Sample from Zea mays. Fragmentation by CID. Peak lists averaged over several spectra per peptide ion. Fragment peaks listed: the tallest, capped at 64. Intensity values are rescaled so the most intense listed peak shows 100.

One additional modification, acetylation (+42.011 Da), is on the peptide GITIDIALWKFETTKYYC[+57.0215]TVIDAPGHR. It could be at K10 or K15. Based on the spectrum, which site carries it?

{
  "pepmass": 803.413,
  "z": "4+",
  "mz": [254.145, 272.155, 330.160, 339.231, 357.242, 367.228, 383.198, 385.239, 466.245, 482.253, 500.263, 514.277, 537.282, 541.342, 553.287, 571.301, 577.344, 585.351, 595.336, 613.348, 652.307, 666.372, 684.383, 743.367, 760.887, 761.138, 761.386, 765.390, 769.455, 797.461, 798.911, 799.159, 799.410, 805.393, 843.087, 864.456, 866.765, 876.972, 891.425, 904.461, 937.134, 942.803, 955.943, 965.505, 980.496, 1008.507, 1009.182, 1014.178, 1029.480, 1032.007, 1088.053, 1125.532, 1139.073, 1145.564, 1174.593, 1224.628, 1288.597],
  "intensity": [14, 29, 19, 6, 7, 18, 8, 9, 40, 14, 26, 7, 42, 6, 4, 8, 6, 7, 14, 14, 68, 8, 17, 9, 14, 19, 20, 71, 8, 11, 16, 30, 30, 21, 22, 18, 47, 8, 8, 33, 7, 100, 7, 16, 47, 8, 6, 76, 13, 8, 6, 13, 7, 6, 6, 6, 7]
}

A modification at K10 accounts for y15(2+) at 891.425, y16(2+) at 955.943 and y17(2+) at 1029.480, whereas one at K15 does not. The peptide is GITIDIALWK[+42.0106]FETTKYYC[+57.0215]TVIDAPGHR, with the modification on K10.

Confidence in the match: 99%
Assigned peaks:
y23(3+) 942.803
y25(3+) 1014.178
y7 765.390
y6 652.307
y21(3+) 866.765
y24(3+) 980.496
y5 537.282
y4 466.245
y22(3+) 904.461
p-NH3(4+) isotope 799.410
p-NH3(4+) 799.159
b3 272.155
b5 500.263
y20(3+) 843.087
y19(3+) 805.393
y25(4+) 2nd isotope 761.386
int(TID) 330.160
y25(4+) isotope 761.138
y8 864.456
b4-H2O 367.228
b7 684.383
y9 965.505
p-H2O(4+) 798.911
b5-H2O 482.253
b6 613.348
b6-H2O 595.336
b3-H2O 254.145
y25(4+) 760.887
y10 1125.532
y17(2+) 1029.480
b8 797.461
y18(3+) 743.367
b4 385.239
y7(2+) 383.198
b7-H2O 666.372
y15(2+) 891.425
a6 585.351
a4 357.242
y16(2+) 955.943
y11 1288.597